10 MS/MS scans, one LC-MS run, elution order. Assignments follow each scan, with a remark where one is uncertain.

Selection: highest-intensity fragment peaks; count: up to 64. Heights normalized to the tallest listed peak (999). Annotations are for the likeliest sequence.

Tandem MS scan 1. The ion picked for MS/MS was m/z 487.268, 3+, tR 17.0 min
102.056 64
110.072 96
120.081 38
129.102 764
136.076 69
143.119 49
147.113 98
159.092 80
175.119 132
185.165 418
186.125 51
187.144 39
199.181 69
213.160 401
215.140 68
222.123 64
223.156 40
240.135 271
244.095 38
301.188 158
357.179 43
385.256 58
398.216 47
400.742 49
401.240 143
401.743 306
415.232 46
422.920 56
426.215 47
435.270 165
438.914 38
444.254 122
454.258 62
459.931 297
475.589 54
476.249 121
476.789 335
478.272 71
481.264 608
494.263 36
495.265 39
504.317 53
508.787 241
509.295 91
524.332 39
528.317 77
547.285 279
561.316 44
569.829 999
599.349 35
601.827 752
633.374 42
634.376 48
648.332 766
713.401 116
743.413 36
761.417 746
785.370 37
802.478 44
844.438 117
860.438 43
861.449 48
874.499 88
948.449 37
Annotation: 147.113 -> y1+, 301.188 -> y3+, 415.232 -> y4+, 528.317 -> y5+, 599.349 -> y6+, 713.401 -> y7+, 504.317 -> b4+, 861.449 -> b7+, 129.102 -> y1-H2O+, 186.125 -> y2-H2O+, 481.264 -> precursor-H2O+++, 102.056 -> imm E, 136.076 -> imm Y
Candidate: KYVIENNALNPGK
Posterior probability: 99%
Intensity explained: 21%; Bond coverage: 7 of 12; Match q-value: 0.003; Protein: Predicted transcriptional regluator (MMP0719, Q6LZB0); Neutral mass: 1458.782 Da; Order taken from the database: K1-I4, E5-N6, P11-G12
Further peaks fit a co-eluting peptide: VLITAATER (2+, m/z 487.29): 175.119 -> y1+, 213.160 -> b2+, 476.249 -> y4+, 547.285 -> y5+, 648.332 -> y6+, 761.417 -> y7+, 874.499 -> y8+

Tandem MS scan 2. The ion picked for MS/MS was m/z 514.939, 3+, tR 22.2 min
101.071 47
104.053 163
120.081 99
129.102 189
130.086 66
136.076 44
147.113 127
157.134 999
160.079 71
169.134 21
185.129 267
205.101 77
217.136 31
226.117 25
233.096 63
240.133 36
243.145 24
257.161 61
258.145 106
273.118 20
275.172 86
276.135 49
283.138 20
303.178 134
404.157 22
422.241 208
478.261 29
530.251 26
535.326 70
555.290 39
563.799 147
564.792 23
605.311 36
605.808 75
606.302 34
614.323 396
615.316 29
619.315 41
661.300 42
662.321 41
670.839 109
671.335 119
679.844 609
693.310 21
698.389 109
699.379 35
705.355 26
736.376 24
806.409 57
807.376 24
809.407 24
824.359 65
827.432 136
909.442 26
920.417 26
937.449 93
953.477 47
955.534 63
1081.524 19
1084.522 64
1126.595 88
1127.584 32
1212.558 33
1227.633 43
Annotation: 147.113 -> y1+, 275.172 -> y2+, 422.241 -> y3+, 535.326 -> y4+, 698.389 -> y5+, 827.432 -> y6+, 955.534 -> y7+, 1126.595 -> y9+, 563.799 -> y9++, 1227.633 -> y10+, 614.323 -> y10++, 679.844 -> y11++, 185.129 -> b2+, 129.102 -> y1-H2O+, 130.086 -> y1-NH3+, 257.161 -> y2-H2O+, 258.145 -> y2-NH3+, 555.290 -> y9-NH3++, 605.808 -> y10-NH3++, 670.839 -> y11-H2O++, 671.335 -> y11-NH3++, 157.134 -> a2+, 205.101 -> int(MT-CO), 233.096 -> int(MT), 243.145 -> int(NK), 273.118 -> int(TGN), 276.135 -> int(FQ), 101.071 -> imm Q, 104.053 -> imm M, 120.081 -> imm F, 136.076 -> imm Y
Candidate: AIMTGNKEYIFQK
Posterior probability: 99%
Intensity explained: 79%; Bond coverage: 10 of 12; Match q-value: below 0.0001; Protein: Large ribosomal subunit protein uL13 (rpl13, Q6LXM6); Neutral mass: 1541.795 Da; Order taken from the database: A1-I2, G5-N6

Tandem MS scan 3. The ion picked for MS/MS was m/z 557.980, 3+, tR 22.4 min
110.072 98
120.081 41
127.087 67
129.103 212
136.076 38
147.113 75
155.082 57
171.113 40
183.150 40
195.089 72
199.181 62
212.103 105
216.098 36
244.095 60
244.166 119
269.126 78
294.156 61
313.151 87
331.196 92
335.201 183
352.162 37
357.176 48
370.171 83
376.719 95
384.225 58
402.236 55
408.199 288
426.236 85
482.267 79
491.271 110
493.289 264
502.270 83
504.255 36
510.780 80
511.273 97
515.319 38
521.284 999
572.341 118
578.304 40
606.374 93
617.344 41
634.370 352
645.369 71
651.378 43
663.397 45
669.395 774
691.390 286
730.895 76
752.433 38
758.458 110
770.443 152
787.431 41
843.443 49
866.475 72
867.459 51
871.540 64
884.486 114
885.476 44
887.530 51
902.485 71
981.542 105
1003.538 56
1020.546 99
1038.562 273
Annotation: 147.113 -> y1+, 244.166 -> y2+, 331.196 -> y3+, 402.236 -> y4+, 515.319 -> y5+, 572.341 -> y6+, 669.395 -> y7+, 335.201 -> y7++, 770.443 -> y8+, 884.486 -> y9+, 981.542 -> y10+, 491.271 -> y10++, 1038.562 -> y11+, 195.089 -> b2+, 294.156 -> b3+, 408.199 -> b4+, 521.284 -> b5+, 634.370 -> b6+, 691.390 -> b7+, 902.485 -> b9+, 1003.538 -> b10+, 502.270 -> b10++, 129.103 -> y1-H2O+, 384.225 -> y4-H2O+, 651.378 -> y7-H2O+, 752.433 -> y8-H2O+, 376.719 -> y8-H2O++, 866.475 -> y9-H2O+, 867.459 -> y9-NH3+, 482.267 -> y10-H2O++, 1020.546 -> y11-H2O+, 510.780 -> y11-H2O++, 511.273 -> y11-NH3++, 504.255 -> b5-NH3+, 617.344 -> b6-NH3+, 493.289 -> a5+, 606.374 -> a6+, 663.397 -> a7+, 127.087 -> int(GP-CO), 155.082 -> int(GP), 171.113 -> int(IG), 212.103 -> int(PN), 216.098 -> int(NT), 269.126 -> int(GPN), 313.151 -> int(PNT), 370.171 -> int(GPNT), 426.236 -> int(PGLAS), 110.072 -> imm H
Candidate: HGVNIIGPNTPGLASPK
Posterior probability: 99%
Intensity explained: 88%; Bond coverage: 15 of 16; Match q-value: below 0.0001; Protein: Succinate--CoA ligase [ADP-forming] subunit alpha (sucD, Q6LYN5); Neutral mass: 1670.918 Da; Order taken from the database: H1-G2

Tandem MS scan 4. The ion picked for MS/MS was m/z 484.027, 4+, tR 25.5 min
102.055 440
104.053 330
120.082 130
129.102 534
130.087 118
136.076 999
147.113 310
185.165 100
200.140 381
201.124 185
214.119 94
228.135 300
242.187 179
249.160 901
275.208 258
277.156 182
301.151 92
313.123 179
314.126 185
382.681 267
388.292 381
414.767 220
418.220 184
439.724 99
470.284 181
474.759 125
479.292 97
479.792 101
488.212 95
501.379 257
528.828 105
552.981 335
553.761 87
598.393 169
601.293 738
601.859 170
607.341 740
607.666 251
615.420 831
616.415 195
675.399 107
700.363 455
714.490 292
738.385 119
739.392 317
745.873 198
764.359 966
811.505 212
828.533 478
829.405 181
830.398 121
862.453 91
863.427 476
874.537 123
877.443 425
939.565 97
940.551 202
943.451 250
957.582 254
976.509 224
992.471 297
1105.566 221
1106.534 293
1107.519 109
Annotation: 147.113 -> y1+, 275.208 -> y2+, 388.292 -> y3+, 501.379 -> y4+, 615.420 -> y5+, 714.490 -> y6+, 828.533 -> y7+, 414.767 -> y7++, 957.582 -> y8+, 479.292 -> y8++, 528.828 -> y9++, 552.981 -> y14+++, 607.341 -> y15+++, 277.156 -> b2+, 877.443 -> b7+, 976.509 -> b8+, 1105.566 -> b9+, 129.102 -> y1-H2O+, 130.087 -> y1-NH3+, 598.393 -> y5-NH3+, 811.505 -> y7-NH3+, 939.565 -> y8-H2O+, 940.551 -> y8-NH3+, 470.284 -> y8-H2O++, 601.293 -> b10-H2O++, 249.160 -> a2+, 200.140 -> int(NI-CO), 214.119 -> int(NV), 228.135 -> int(NI), 242.187 -> int(LK), 488.212 -> int(RDTD), 102.055 -> imm E, 136.076 -> imm Y, 479.792 -> y8++ M+1
Candidate: LYIRDTDVENVNILKK
Posterior probability: 99%
Intensity explained: 63%; Bond coverage: 11 of 15; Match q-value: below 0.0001; Protein: Flavoprotein related protein (MMP1167, Q6LY26); Neutral mass: 1932.079 Da; Order taken from the database: I3-D7

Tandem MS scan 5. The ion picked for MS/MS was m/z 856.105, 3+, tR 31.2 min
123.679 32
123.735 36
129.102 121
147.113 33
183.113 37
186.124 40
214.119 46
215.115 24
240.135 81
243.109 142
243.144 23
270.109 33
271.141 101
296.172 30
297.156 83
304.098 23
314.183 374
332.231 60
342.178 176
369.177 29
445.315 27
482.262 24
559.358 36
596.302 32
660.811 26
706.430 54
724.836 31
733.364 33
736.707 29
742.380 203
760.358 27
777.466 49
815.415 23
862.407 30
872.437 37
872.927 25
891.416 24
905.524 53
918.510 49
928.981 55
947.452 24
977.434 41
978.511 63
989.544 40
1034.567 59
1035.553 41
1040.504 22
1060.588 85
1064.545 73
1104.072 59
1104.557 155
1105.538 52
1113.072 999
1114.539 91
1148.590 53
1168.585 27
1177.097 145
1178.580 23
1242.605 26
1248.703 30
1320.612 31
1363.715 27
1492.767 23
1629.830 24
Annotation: 147.113 -> y1+, 332.231 -> y3+, 445.315 -> y4+, 559.358 -> y5+, 706.430 -> y6+, 777.466 -> y7+, 905.524 -> y8+, 1034.567 -> y9+, 1248.703 -> y11+, 1363.715 -> y12+, 1492.767 -> y13+, 1629.830 -> y14+, 815.415 -> y14++, 872.437 -> y15++, 928.981 -> y16++, 978.511 -> y17++, 1064.545 -> y19++, 1113.072 -> y20++, 1148.590 -> y21++, 1177.097 -> y22++, 214.119 -> b3+, 271.141 -> b4+, 342.178 -> b5+, 129.102 -> y1-H2O+, 1104.072 -> y20-H2O++, 1104.557 -> y20-NH3++, 1168.585 -> y22-NH3++, 186.124 -> a3+, 314.183 -> a5+, 270.109 -> int(PGD), 369.177 -> int(PGDV), 482.262 -> int(PGDVL), 596.302 -> int(PGDVLN)
Candidate: GGVGAPGDVLNHEDTLEQAFNIGKK
Posterior probability: 99%
Intensity explained: 68%; Bond coverage: 19 of 24; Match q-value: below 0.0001; Protein: Iron-sulfur flavoprotein-related (MMP0500, Q6LZX3); Neutral mass: 2565.293 Da; Order taken from the database: G1-V3, G7-D8, T15-L16, G23-K24

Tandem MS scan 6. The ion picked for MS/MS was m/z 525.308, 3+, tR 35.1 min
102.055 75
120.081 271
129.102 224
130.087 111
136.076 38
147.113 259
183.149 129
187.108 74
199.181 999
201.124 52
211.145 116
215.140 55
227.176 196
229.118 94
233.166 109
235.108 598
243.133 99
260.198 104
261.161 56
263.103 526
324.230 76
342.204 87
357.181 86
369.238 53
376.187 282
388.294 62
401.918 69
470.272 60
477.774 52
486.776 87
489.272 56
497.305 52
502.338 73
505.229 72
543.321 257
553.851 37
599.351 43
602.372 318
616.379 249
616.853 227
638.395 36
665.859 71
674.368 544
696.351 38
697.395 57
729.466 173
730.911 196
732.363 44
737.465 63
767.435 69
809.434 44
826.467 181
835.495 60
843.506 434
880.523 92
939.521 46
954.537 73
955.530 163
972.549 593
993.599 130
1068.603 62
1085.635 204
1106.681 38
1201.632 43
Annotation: 147.113 -> y1+, 260.198 -> y2+, 388.294 -> y3+, 502.338 -> y4+, 616.379 -> y5+, 729.466 -> y6+, 843.506 -> y7+, 972.549 -> y8+, 486.776 -> y8++, 1085.635 -> y9+, 543.321 -> y9++, 616.853 -> y10++, 674.368 -> y11++, 730.911 -> y12++, 227.176 -> b2+, 342.204 -> b3+, 489.272 -> b4+, 129.102 -> y1-H2O+, 130.087 -> y1-NH3+, 599.351 -> y5-NH3+, 954.537 -> y8-H2O+, 955.530 -> y8-NH3+, 477.774 -> y8-H2O++, 1068.603 -> y9-NH3+, 665.859 -> y11-NH3++, 199.181 -> a2+, 201.124 -> int(ID-CO), 215.140 -> int(LE-CO), 229.118 -> int(ID), 233.166 -> int(FL-CO), 235.108 -> int(DF-CO), 243.133 -> int(LE), 261.161 -> int(FL), 263.103 -> int(DF), 357.181 -> int(LEN), 376.187 -> int(IDF), 470.272 -> int(LNNK), 505.229 -> int(DFLE), 102.055 -> imm E, 120.081 -> imm F
Candidate: IIDFLENLNNKIK
Posterior probability: 50%
Could also be: LIDFLENLNNKIK (50%)
The I/L forms fit the peaks equally well.
Neutral mass: 1572.902 Da

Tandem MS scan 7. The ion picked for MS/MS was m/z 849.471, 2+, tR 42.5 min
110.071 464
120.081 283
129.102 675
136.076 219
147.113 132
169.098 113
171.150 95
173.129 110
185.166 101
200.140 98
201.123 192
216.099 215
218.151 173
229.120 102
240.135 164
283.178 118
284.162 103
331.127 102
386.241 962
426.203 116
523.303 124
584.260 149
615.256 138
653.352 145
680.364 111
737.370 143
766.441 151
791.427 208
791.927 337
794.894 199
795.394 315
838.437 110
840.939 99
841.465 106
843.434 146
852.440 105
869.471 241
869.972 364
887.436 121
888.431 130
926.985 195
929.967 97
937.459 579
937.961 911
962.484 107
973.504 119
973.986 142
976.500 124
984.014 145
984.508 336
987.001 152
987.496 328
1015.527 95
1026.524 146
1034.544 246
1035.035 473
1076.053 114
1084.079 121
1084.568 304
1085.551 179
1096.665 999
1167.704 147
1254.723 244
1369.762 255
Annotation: 147.113 -> y1+, 218.151 -> y2+, 1096.665 -> y10+, 1167.704 -> y11+, 1254.723 -> y12+, 1369.762 -> y13+, 216.099 -> b3+, 129.102 -> y1-H2O+, 200.140 -> y2-H2O+, 201.123 -> y2-NH3+, 426.203 -> b5-H2O+
Candidate: GGTLDSAPDLDVLLLAK
Posterior probability: 90%
Intensity explained: 22%; Bond coverage: 7 of 16; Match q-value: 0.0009; Protein: RNA-free ribonuclease P (MMP1472, Q6LX80); Neutral mass: 1696.927 Da; Order taken from the database: G1-T3, P8-L15

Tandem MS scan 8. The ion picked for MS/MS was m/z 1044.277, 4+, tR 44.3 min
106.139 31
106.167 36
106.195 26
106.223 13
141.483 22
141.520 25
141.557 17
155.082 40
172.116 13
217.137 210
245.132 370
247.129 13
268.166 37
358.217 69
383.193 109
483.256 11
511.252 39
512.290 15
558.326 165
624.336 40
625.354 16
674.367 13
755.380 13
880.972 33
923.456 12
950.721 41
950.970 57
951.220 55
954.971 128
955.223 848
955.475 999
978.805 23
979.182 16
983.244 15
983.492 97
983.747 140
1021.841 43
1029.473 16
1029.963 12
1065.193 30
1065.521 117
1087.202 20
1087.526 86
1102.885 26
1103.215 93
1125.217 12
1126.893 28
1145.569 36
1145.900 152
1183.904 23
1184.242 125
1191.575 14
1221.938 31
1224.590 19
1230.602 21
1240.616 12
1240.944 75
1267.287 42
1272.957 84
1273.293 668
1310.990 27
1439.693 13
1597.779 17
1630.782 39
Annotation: 558.326 -> y5+, 880.972 -> y16++, 1065.193 -> y28+++, 1102.885 -> y29+++, 1145.569 -> y31+++, 1183.904 -> y32+++, 1240.616 -> y34+++, 1272.957 -> y35+++, 954.971 -> y35++++, 983.244 -> y36++++, 245.132 -> b2+, 358.217 -> b3+, 512.290 -> b5+, 217.137 -> a2+, 1103.215 -> y29+++ M+1
Candidate: MLIPGLDGAIMEMNVGEERELDLTAENAFGKRDPSQVK
Posterior probability: 90%
Intensity explained: 23%; Bond coverage: 10 of 37; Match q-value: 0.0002; Protein: peptidylprolyl isomerase (slyD, Q6LZQ2); Neutral mass: 4173.079 Da; Order taken from the database: M1-L2, G8-A9, M11-D22, L23-D33, P34-K38

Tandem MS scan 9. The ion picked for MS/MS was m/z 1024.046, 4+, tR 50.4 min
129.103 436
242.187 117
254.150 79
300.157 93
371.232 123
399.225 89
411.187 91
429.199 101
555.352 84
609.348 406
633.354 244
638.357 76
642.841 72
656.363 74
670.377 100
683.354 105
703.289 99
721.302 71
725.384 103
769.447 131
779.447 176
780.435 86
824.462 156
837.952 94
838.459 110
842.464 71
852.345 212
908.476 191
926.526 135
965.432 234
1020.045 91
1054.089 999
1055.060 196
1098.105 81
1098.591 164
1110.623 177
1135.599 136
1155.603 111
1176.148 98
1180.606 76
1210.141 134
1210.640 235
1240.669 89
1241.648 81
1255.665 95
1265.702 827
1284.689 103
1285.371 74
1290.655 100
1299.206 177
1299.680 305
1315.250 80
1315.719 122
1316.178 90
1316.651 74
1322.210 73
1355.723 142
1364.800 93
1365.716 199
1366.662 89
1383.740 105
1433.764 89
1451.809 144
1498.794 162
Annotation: 908.476 -> y7+, 1135.599 -> y9+, 1365.716 -> y11+, 683.354 -> y11++, 837.952 -> y14++, 1155.603 -> y20++, 1255.665 -> y22++, 1355.723 -> y24++, 1433.764 -> y26++, 1241.648 -> y34+++, 242.187 -> b2+, 371.232 -> b3+, 555.352 -> b5+, 670.377 -> b6+, 769.447 -> b7+, 1098.591 -> b10+, 1284.689 -> b12+, 642.841 -> b12++, 1383.740 -> b13+, 1210.141 -> b23++, 129.103 -> y1-H2O+, 633.354 -> y5-NH3+, 1290.655 -> y23-NH3++, 1210.640 -> b11-NH3+, 1020.045 -> b20-H2O++, 399.225 -> int(LADV), 838.459 -> y14++ M+1
Candidate: LKELADVESIEGVISSLDGTKYAPIVTENLEEFEKVK
Posterior probability: 90%
Intensity explained: 37%; Bond coverage: 15 of 36; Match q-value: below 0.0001; Protein: A-type ATP synthase subunit C (atpC, Q6LYE9); Neutral mass: 4092.155 Da; Order taken from the database: L1-K2, L4-A5, E8-I10, I14-S15, S16-L17, D18-A23, P24-V26, T27-E28, N29-L30, E31-K37
Further peaks fit a co-eluting peptide: EGIEYEMIPGITSSISVPEIFGIPVTHR (3+, m/z 1024.54): 300.157 -> b3+, 429.199 -> b4+, 609.348 -> y5+, 721.302 -> b6+, 852.345 -> b7+, 926.526 -> y8+, 965.432 -> b8+, 1265.702 -> y11+, 1451.809 -> y13+

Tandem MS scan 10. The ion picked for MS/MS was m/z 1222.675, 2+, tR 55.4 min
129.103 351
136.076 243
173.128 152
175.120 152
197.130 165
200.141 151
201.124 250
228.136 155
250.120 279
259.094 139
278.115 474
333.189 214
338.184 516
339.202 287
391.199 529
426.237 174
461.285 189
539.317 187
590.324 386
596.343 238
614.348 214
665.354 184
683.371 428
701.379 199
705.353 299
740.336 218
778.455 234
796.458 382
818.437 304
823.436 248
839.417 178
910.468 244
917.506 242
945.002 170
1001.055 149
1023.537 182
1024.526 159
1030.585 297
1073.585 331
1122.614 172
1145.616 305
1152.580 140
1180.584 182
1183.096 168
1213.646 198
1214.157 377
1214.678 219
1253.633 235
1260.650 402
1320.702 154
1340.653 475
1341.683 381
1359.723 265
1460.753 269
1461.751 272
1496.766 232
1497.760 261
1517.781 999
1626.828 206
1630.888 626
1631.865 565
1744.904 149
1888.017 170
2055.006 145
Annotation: 175.120 -> y1+, 333.189 -> y3+, 461.285 -> y4+, 590.324 -> y5+, 705.353 -> y6+, 818.437 -> y7+, 917.506 -> y8+, 1030.585 -> y9+, 1145.616 -> y10+, 1260.650 -> y11+, 1359.723 -> y12+, 1460.753 -> y13+, 1517.781 -> y14+, 1630.888 -> y15+, 1888.017 -> y18+, 1001.055 -> y19++, 1122.614 -> y22++, 201.124 -> b2+, 614.348 -> b7+, 701.379 -> b8+, 1341.683 -> y12-H2O+, 339.202 -> b4-H2O+, 426.237 -> b5-H2O+, 539.317 -> b6-H2O+, 596.343 -> b7-H2O+, 683.371 -> b8-H2O+, 796.458 -> b9-H2O+, 173.128 -> a2+, 1213.646 -> precursor-H2O++, 1214.157 -> precursor-NH3++, 1461.751 -> y13+ M+1
Candidate: SIVGSLGSIIGTVDDIVIDEKTGR
Posterior probability: 99%
Intensity explained: 53%; Bond coverage: 19 of 23; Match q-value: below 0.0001; Protein: PRC-barrel domain-containing protein (MMP0916, Q6LYS2); Neutral mass: 2443.335 Da; Order taken from the database: S1-I2, V3-S5, T22-G23
Further peaks fit a co-eluting peptide: NYIADLEEGVSTEISGTIVDYR (2+, m/z 1222.60): 278.115 -> b2+, 338.184 -> y2+, 391.199 -> b3+, 823.436 -> y7+, 910.468 -> y8+, 1253.633 -> y11+, 1496.766 -> y14+

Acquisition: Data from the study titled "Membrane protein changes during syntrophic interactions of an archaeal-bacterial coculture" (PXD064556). Species in the dataset: Nitratidesulfovibrio vulgaris str. Hildenborough and Methanococcus maripaludis S2. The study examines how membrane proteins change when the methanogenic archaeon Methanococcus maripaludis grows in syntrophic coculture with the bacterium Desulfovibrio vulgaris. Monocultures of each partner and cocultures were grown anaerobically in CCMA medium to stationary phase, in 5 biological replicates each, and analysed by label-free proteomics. Recorded for this sample: treatment: monoculture; material: whole cells; medium: CCMA medium, anaerobic, 37 °C; time: stationary phase. Proteolysis was carried out with trypsin. The instrument was Orbitrap Exploris 480, and the fragmentation method was HCD.